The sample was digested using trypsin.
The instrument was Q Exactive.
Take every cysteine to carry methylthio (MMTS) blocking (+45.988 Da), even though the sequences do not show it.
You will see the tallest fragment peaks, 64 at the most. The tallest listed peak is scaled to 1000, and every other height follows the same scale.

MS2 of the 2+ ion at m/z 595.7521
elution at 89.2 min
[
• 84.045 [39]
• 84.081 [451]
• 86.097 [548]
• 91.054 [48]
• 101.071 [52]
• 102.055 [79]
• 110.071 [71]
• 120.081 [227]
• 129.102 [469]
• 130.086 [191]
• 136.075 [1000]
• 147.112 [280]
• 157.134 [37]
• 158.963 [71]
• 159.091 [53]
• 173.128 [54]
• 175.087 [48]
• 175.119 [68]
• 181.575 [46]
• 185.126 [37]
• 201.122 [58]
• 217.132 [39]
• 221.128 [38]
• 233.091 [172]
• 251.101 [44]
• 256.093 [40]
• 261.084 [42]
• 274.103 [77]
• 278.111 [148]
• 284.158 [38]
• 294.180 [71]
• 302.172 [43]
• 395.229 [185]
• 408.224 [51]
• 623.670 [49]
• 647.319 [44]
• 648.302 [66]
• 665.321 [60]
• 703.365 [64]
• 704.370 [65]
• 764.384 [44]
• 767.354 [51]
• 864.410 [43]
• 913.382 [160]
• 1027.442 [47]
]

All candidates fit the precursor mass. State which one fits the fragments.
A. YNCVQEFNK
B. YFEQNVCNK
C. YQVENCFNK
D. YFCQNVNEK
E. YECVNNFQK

Candidate A.

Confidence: high, 98%
Annotation: 84.045 = immonium E-H2O; 84.081 = immonium K-NH3; 101.071 = immonium Q; 102.055 = immonium E; 120.081 = immonium F; 129.102 = y_1-H2O; 130.086 = y_1-NH3; 136.075 = immonium Y; 147.112 = y_1; 261.084 = b_2-NH3; 278.111 = b_2; 408.224 = y_3; 647.319 = y_5-H2O; 648.302 = y_5-NH3; 665.321 = y_5; 764.384 = y_6; 913.382 = y_7; 1027.442 = y_8